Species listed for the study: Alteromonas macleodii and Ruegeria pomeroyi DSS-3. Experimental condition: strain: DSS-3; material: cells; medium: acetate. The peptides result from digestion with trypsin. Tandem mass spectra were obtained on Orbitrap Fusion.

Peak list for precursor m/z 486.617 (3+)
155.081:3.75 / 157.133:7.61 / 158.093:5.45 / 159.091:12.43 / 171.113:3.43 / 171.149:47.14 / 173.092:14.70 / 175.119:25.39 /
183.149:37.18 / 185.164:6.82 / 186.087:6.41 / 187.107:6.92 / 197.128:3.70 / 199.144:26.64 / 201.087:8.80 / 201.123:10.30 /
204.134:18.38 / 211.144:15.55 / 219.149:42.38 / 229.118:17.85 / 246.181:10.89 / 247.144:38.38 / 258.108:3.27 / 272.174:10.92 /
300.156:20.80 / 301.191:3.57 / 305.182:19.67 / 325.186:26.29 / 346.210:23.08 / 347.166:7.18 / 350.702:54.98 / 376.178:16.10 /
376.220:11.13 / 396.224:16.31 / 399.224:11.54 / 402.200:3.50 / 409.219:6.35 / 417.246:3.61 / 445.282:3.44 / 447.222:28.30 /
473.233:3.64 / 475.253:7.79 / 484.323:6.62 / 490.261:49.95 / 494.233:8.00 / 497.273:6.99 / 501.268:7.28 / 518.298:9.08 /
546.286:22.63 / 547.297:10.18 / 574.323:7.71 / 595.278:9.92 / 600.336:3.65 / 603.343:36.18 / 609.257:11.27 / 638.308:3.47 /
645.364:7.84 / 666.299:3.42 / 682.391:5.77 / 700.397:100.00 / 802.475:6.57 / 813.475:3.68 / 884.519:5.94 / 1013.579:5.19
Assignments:
204.134 y2 +GK
305.182 y3 +T
376.220 y4 +A
490.261 y5 +N
603.343 y6 +L
700.397 y7 +P
350.702 y7++
813.475 y8 +L
884.519 y9 +A
199.144 b2 +VV
346.210 b3 +F
445.282 b4 +V
574.323 b5 +E
645.364 b6 +A
187.107 y2-NH3
473.233 y5-NH3
682.391 y7-H2O
171.149 a2
155.081 internal AT-H2O
158.093 internal NA-CO
173.092 internal AT
183.149 internal LP-CO
186.087 internal NA
201.087 internal EA
201.123 internal VE-CO
211.144 internal LP
219.149 internal VF-CO
229.118 internal VE
247.144 internal VF
300.156 internal VEA
325.186 internal PLN
396.224 internal PLNA
447.222 internal FVEA
475.253 internal VFVE
497.273 internal PLNAT
Peptide: VVFVEALPLNATGK
Confidence: near certain
Modified residues: none; Calculated monoisotopic mass: 1456.8290 Da; Intensity explained: 75%; Bonds covered: 11 of 13; Taxon: Ruegeria pomeroyi; Neutral mass: 1456.829 Da; Order not shown by the fragments: G13-K14